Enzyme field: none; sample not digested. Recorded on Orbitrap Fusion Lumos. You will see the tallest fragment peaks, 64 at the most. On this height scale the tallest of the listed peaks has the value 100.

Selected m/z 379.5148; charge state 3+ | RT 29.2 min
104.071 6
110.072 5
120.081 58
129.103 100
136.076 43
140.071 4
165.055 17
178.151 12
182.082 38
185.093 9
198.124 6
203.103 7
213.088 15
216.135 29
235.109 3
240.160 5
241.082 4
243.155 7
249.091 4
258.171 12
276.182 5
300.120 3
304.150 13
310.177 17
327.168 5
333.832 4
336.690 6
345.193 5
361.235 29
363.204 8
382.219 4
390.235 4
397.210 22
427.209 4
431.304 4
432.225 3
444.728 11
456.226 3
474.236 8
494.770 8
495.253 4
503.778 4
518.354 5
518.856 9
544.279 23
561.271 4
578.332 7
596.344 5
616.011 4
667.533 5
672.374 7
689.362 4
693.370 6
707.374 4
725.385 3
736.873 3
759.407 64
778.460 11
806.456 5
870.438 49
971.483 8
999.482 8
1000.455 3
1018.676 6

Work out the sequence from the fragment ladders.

Neutral mass 1135.523 Da (precursor m/z 379.5148, 3+).

The y series goes from the C-terminus, and its starting value is water plus a proton (19.018):
y1 182.082: +163.064 = Y
y2 310.177: +128.095 = K
y3 397.210: +87.033 = S
y4 544.279: +147.069 = F
y5 672.374: +128.095 = K
y6 759.407: +87.033 = S
Last y ion to whole peptide (MH+): 377.12 = a stretch of undetermined residues

Combined: {377.12}SKFSKY. These steps give only the mass of each gap.

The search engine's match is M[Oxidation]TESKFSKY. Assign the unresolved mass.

- M[Oxidation]TE: calculated 377.126, observed 377.12
The whole peptide comes to 1135.522 Da, against 1135.523 measured.

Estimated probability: 99%
Matched peaks: 120.081 = F immonium; 136.076 = Y immonium; 182.082 = y1; 185.093 = b2-CH4SO; 198.124 = internal SK-H2O; 216.135 = internal SK; 235.109 = internal FS; 249.091 = b2; 310.177 = y2; 336.690 = y5^2; 345.193 = internal SKF-H2O; 363.204 = internal SKF; 397.210 = y3; 444.728 = y7^2; 495.253 = y8^2; 544.279 = y4; 672.374 = y5; 759.407 = y6; 870.438 = y7-H2O; 971.483 = y8-H2O